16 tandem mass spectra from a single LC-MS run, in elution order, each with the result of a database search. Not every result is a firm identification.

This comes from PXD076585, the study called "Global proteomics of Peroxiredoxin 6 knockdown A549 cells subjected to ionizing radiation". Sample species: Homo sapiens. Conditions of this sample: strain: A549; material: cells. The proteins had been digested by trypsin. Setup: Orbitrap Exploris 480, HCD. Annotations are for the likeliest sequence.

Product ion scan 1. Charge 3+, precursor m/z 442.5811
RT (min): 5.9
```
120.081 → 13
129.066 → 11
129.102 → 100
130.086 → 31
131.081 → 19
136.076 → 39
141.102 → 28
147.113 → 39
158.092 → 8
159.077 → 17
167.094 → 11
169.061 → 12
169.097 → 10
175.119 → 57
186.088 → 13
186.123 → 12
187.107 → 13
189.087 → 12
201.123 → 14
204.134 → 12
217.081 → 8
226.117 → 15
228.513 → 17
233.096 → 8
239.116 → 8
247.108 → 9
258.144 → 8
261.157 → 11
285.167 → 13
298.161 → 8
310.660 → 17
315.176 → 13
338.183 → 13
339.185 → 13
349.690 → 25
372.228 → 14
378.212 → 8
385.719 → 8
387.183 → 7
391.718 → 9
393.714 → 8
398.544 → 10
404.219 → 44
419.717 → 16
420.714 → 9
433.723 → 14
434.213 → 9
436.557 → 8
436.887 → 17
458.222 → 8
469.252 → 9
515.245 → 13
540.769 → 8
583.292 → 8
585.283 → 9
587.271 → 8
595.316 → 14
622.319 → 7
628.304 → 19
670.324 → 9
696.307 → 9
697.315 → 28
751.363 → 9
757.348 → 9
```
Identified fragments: 147.113 (y1), 372.228 (y3), 315.176 (b3), 158.092 (b3++), 469.252 (b5), 583.292 (b7), 670.324 (b8), 129.102 (y1-H2O), 130.086 (y1-NH3), 258.144 (y2-NH3), 419.717 (b9-NH3++)
Matches:
* RSAPGGGSK[+57.0215]VPQK, favoured

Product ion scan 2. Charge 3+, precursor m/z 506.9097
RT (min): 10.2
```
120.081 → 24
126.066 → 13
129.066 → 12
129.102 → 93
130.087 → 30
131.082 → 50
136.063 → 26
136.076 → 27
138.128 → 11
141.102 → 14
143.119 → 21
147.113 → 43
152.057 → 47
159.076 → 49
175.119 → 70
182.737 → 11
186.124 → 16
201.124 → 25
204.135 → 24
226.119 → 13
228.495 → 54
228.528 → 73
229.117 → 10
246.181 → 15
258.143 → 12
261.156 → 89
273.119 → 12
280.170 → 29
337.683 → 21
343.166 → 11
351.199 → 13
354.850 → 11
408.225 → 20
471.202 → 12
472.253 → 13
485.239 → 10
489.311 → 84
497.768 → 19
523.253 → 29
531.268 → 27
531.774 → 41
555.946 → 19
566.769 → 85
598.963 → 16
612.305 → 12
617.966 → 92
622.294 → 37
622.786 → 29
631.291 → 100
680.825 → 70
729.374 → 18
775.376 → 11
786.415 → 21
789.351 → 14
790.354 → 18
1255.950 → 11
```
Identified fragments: 175.119 (y1), 280.170 (y4++), 337.683 (y5++), 523.253 (y9++), 566.769 (y10++), 631.291 (y11++), 680.825 (y12++), 159.076 (b2), 258.143 (b3), 131.082 (a2), 273.119 (internal SGQ)
Matches:
* SAVESGQADDERVR, probable

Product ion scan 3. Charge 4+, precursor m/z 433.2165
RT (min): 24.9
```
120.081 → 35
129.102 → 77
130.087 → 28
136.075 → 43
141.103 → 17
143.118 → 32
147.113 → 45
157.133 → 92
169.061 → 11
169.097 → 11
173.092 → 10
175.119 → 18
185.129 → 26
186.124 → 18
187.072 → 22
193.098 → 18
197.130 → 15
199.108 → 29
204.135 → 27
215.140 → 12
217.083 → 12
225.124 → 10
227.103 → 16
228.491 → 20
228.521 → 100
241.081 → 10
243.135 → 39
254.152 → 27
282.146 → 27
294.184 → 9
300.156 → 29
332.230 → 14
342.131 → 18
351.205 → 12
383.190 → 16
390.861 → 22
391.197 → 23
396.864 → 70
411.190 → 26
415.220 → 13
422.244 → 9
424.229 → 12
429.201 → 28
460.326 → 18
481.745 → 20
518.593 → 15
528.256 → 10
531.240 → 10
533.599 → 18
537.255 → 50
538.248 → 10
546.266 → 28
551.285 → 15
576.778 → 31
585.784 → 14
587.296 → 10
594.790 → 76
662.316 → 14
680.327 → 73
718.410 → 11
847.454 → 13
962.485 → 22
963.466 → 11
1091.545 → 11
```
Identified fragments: 147.113 (y1), 332.230 (y2), 460.326 (y3), 197.130 (y4+++), 718.410 (y5), 847.454 (y6), 424.229 (y6++), 962.485 (y7), 481.745 (y7++), 546.266 (y8++), 594.790 (y9++), 396.864 (y9+++), 187.072 (b2), 300.156 (b3), 429.201 (b4), 129.102 (y1-H2O), 130.087 (y1-NH3), 537.255 (y8-H2O++), 585.784 (y9-H2O++), 169.061 (b2-H2O), 282.146 (b3-H2O), 411.190 (b4-H2O), 342.131 (internal PED)
Matches:
* EGLELPEDEEEKK[+57.0215]K, favoured

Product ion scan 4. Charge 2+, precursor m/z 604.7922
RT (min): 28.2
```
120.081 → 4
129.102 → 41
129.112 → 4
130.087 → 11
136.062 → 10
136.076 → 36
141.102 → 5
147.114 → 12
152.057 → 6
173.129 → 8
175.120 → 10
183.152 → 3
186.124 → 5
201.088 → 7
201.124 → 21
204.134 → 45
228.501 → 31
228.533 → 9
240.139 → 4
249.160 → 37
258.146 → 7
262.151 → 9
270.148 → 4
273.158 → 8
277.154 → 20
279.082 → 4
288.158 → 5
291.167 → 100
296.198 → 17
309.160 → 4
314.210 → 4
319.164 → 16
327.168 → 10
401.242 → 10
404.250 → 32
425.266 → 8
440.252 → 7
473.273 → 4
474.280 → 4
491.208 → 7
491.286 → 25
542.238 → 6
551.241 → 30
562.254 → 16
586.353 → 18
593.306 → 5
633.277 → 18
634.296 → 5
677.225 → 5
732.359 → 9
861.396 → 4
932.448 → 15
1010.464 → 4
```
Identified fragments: 147.114 (y1), 319.164 (y2), 491.208 (y4), 562.254 (y5), 633.277 (y6), 732.359 (y7), 861.396 (y8), 932.448 (y9), 277.154 (b2), 129.102 (y1-H2O), 130.087 (y1-NH3), 249.160 (a2), 136.076 (immonium Y)
Matches:
* YLAEVAAGDD[+57.0215]K, favoured

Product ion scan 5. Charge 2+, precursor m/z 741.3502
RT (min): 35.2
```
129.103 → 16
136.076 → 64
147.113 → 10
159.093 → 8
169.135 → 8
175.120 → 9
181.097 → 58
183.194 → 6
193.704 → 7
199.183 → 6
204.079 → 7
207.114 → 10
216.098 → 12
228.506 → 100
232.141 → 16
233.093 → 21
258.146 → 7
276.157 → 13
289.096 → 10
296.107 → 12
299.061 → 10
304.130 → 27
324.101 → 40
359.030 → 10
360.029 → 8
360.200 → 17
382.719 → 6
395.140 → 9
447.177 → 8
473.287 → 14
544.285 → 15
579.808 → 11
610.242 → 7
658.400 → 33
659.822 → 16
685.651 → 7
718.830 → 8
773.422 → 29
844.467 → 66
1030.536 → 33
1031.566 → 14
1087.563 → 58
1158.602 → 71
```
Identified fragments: 175.120 (y1), 232.141 (y2), 360.200 (y3), 473.287 (y4), 658.400 (y5), 773.422 (y6), 844.467 (y7), 1030.536 (y8), 1087.563 (y9), 544.285 (y9++), 1158.602 (y10), 579.808 (y10++), 659.822 (y11++), 324.101 (b2), 395.140 (b3), 296.107 (a2), 289.096 (internal C[+57.0215]AG), 136.076 (immonium Y), 159.093 (immonium W)
Matches:
* YC[+57.0215]AGWADK[+57.0215]IQGR, favoured

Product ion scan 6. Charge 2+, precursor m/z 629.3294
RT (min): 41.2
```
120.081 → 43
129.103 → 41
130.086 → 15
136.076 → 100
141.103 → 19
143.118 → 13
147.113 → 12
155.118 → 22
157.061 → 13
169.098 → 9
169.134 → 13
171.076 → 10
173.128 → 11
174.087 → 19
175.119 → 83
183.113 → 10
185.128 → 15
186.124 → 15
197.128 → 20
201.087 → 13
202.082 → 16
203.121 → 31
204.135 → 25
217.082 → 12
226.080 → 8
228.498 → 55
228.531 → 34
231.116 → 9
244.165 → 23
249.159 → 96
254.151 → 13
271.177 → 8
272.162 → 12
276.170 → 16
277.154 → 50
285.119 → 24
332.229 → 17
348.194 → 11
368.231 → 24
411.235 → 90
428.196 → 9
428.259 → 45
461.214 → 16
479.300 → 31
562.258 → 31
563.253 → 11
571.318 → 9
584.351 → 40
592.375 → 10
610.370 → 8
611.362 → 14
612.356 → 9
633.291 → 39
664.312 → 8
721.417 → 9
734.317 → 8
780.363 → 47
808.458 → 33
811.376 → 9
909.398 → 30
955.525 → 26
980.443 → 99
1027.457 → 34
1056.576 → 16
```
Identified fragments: 147.113 (y1), 332.229 (y2), 479.300 (y3), 592.375 (y4), 721.417 (y5), 808.458 (y6), 955.525 (y7), 1056.576 (y8), 202.082 (b2), 129.103 (y1-H2O), 130.086 (y1-NH3), 285.119 (b3-H2O), 909.398 (b8-NH3), 174.087 (a2), 120.081 (immonium F)
Matches:
* NSTFSEIFK[+57.0215]K, favoured

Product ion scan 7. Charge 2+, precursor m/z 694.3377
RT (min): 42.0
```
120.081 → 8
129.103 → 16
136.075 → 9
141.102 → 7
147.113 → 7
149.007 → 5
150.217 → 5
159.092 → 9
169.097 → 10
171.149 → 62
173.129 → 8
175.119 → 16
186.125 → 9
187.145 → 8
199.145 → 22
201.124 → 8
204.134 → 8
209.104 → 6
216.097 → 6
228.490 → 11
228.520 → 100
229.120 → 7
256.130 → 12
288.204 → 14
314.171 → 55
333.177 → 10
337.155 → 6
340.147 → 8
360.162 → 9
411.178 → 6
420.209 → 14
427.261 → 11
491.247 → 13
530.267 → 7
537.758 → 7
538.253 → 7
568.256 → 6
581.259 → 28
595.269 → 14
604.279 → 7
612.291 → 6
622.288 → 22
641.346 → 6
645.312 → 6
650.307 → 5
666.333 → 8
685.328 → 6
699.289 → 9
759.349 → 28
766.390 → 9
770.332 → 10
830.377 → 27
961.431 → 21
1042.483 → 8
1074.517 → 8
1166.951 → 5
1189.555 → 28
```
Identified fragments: 333.177 (y2), 420.209 (y3), 491.247 (y4), 622.288 (y5), 759.349 (y6), 830.377 (y7), 961.431 (y8), 1074.517 (y9), 537.758 (y9++), 1189.555 (y10), 595.269 (y10++), 199.145 (b2), 314.171 (b3), 427.261 (b4), 766.390 (b7), 604.279 (y5-H2O), 612.291 (b11-NH3++), 171.149 (a2), 685.328 (parent-H2O++), 201.124 (internal DL-CO), 209.104 (internal AH), 229.120 (internal DL), 340.147 (internal MAH), 360.162 (internal DLM)
Matches:
* VVDLMAHMASK[+57.0215]E, favoured
* VVDLMAHMASKE[+57.0215], outside chance

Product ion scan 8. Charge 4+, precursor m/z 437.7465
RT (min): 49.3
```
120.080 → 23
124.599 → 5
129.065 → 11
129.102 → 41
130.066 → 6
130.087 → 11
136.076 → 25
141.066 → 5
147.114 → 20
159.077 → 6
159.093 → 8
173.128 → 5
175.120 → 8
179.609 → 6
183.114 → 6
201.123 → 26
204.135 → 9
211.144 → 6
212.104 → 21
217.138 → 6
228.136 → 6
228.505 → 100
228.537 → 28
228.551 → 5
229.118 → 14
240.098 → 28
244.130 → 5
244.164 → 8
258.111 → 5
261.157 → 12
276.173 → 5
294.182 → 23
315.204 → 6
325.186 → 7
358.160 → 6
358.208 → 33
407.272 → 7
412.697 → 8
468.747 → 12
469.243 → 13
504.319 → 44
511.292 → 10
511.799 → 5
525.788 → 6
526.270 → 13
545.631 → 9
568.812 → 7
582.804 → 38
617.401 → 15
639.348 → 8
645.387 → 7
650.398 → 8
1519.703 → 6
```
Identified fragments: 147.114 (y1), 261.157 (y2), 358.208 (y3), 179.609 (y3++), 545.631 (y14+++), 229.118 (b2), 469.243 (b8++), 525.788 (b9++), 582.804 (b10++), 639.348 (b11++), 129.102 (y1-H2O), 130.087 (y1-NH3), 244.130 (y2-NH3), 201.123 (a2), 325.186 (internal IPN)
Matches:
* LDSGK[+57.0215]ELHINLIPNK, outside chance
* LDSGKELH[+57.0215]INLIPNK, outside chance
* LDSGKE[+57.0215]LHINLIPNK, outside chance
* [+57.0215]-LDSGKELHINLIPNK, outside chance

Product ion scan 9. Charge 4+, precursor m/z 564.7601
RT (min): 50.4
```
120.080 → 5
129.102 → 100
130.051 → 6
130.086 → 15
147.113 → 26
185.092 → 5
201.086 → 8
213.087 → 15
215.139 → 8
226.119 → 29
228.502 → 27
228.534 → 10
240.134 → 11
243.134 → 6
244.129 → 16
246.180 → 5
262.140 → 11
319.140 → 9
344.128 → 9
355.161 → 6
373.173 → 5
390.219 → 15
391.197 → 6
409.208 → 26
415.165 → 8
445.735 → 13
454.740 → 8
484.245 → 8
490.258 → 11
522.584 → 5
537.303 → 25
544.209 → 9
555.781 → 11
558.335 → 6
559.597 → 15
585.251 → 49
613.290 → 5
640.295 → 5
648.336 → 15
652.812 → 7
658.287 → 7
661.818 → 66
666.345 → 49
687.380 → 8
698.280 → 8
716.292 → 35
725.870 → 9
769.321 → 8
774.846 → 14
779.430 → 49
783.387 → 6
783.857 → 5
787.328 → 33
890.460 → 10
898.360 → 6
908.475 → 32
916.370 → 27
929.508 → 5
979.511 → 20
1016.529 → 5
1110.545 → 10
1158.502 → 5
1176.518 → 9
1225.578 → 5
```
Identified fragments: 147.113 (y1), 244.129 (b2), 373.173 (b3), 585.251 (b5), 1225.578 (b10), 613.290 (b10++), 409.208 (b10+++), 129.102 (y1-H2O), 130.086 (y1-NH3), 226.119 (b2-H2O), 355.161 (b3-H2O), 120.080 (immonium F)
Matches:
* KDQ[+0.9840]PDFISHRM[+15.9949]DDVPSHSK, outside chance

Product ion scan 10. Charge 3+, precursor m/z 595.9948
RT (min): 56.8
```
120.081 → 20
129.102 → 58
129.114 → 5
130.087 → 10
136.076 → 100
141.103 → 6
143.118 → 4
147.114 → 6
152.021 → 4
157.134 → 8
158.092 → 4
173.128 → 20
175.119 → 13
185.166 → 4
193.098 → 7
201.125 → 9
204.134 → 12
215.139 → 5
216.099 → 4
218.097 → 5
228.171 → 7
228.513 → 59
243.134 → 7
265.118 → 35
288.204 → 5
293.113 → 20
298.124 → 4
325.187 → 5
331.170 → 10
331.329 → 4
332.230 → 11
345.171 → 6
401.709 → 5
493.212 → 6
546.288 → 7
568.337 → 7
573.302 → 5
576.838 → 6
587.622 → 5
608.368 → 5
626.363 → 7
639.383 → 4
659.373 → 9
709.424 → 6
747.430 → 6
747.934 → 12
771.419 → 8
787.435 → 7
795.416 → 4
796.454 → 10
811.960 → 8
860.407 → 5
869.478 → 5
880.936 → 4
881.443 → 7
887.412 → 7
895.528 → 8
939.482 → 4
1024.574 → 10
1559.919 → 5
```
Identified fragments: 147.114 (y1), 332.230 (y2), 608.368 (y4), 709.424 (y5), 796.454 (y6), 895.528 (y7), 1024.574 (y8), 576.838 (y9++), 626.363 (y10++), 747.430 (y12++), 811.960 (y13++), 293.113 (b2), 129.102 (y1-H2O), 130.087 (y1-NH3), 265.118 (a2), 136.076 (immonium Y)
Matches:
* YEEIVKEVSTYIK[+57.0215]K, favoured

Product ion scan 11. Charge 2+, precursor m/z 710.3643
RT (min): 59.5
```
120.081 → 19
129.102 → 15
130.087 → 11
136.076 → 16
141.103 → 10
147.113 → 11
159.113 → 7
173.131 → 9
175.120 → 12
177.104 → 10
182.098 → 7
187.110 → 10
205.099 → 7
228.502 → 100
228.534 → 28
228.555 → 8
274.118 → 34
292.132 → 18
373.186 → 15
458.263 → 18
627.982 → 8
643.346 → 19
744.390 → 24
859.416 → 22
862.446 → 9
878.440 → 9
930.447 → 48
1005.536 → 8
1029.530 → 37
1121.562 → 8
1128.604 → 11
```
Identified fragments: 175.120 (y1), 643.346 (y5), 744.390 (y6), 859.416 (y7), 930.447 (y8), 1029.530 (y9), 1128.604 (y10), 205.099 (b2), 292.132 (b3), 274.118 (b3-H2O), 373.186 (b4-H2O), 177.104 (a2), 159.113 (internal SV-CO), 187.110 (internal SV), 120.081 (immonium F)
Matches:
* GFSVVADTPELQ[+0.9840]R, probable

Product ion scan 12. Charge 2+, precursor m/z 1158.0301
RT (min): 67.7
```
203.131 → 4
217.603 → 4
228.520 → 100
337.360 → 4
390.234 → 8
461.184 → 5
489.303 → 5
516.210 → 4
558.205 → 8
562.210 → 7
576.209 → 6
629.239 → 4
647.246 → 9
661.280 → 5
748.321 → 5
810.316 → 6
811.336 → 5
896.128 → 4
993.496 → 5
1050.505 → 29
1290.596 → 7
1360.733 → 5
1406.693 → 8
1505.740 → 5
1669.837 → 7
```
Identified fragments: no ion series assigned
Matches: no confident match

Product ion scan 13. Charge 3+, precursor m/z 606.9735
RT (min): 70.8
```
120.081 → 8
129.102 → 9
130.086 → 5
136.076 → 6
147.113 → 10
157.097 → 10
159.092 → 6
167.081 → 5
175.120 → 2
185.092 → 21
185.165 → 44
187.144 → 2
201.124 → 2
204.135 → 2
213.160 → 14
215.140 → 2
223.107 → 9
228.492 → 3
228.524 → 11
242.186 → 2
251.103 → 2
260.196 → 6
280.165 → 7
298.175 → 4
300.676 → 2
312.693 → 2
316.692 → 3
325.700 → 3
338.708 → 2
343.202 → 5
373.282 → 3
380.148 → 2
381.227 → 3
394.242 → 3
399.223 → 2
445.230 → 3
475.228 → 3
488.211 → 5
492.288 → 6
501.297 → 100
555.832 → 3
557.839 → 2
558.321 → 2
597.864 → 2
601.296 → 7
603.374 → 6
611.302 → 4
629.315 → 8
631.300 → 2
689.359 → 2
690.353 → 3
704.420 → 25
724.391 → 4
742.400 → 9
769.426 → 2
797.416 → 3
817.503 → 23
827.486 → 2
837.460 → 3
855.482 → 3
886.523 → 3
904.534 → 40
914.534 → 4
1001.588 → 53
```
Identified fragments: 147.113 (y1), 260.196 (y2), 204.135 (y3++), 488.211 (b4), 601.296 (b5), 797.416 (b7), 129.102 (y1-H2O), 130.086 (y1-NH3), 242.186 (y2-H2O), 769.426 (a7), 120.081 (immonium F), 159.092 (immonium W)
Matches:
* RTDDIPVWD[+57.0215]QEFLK, outside chance
* RTDDIPVWDQE[+57.0215]FLK, outside chance

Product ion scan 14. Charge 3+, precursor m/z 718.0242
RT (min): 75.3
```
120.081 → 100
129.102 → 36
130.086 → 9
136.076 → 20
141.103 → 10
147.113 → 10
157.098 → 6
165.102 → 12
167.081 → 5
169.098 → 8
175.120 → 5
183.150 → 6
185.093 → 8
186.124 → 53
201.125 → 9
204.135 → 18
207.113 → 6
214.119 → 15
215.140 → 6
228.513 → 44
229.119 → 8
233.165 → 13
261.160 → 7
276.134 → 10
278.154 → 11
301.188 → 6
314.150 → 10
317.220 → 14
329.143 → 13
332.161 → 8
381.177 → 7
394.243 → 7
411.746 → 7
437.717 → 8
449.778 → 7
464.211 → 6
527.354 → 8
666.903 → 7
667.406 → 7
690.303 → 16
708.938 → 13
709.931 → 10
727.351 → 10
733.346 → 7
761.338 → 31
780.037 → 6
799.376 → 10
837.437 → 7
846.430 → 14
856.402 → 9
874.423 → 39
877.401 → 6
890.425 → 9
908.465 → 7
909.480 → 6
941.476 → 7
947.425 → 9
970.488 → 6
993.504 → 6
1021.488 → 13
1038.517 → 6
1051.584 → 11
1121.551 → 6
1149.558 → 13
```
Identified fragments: no ion series assigned
Matches: unassigned

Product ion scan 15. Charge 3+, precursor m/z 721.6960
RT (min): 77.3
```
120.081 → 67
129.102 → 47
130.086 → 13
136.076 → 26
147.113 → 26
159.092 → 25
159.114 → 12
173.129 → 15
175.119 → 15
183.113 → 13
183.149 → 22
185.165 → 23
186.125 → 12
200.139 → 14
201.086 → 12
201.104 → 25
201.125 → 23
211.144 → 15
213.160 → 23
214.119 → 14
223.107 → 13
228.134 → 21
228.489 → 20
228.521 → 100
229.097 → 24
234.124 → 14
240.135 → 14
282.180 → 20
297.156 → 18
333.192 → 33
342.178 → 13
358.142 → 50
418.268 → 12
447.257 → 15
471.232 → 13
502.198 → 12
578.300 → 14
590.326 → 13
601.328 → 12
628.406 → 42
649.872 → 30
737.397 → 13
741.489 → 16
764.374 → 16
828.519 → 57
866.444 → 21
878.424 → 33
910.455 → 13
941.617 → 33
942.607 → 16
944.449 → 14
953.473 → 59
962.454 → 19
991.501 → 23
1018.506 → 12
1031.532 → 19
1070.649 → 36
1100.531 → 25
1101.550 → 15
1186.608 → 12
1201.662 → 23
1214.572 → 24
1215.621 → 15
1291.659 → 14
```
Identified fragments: 147.113 (y1), 447.257 (y3), 578.300 (y4), 764.374 (y5), 878.424 (y6), 991.501 (y7), 1201.662 (y9), 601.328 (y9++), 201.086 (b2), 962.454 (b8), 129.102 (y1-H2O), 130.086 (y1-NH3), 944.449 (b8-H2O), 120.081 (immonium F), 159.092 (immonium W)
Matches:
* EAVEKEFEPLLNWMK[+57.0215]DK, uncertain
* EAVEKEFEPLLNWMKD[+57.0215]K, outside chance

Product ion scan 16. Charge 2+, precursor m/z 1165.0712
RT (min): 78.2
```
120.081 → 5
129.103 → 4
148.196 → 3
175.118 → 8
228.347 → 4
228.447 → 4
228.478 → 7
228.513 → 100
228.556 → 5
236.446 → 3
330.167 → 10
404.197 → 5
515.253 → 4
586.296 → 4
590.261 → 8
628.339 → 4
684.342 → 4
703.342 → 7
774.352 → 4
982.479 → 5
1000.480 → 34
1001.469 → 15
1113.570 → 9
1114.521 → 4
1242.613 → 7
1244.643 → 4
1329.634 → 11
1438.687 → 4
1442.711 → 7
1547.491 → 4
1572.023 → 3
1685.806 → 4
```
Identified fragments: 404.197 (y3), 590.261 (y5), 703.342 (y6), 1113.570 (y10), 1242.613 (y11), 1442.711 (y13), 1685.806 (y15), 1114.521 (y20++), 330.167 (b3), 1000.480 (b9), 1329.634 (b12), 129.103 (y1-H2O), 982.479 (b9-H2O)
Matches:
* TLDLSNN[+0.9840]QLSEIPAELADC[+57.0215]PK, uncertain
* TLDLSNNQLSEIPAELADC[+57.0215]PK at M+1, outside chance
* TLDLSNNQ[+0.9840]LSEIPAELADC[+57.0215]PK, outside chance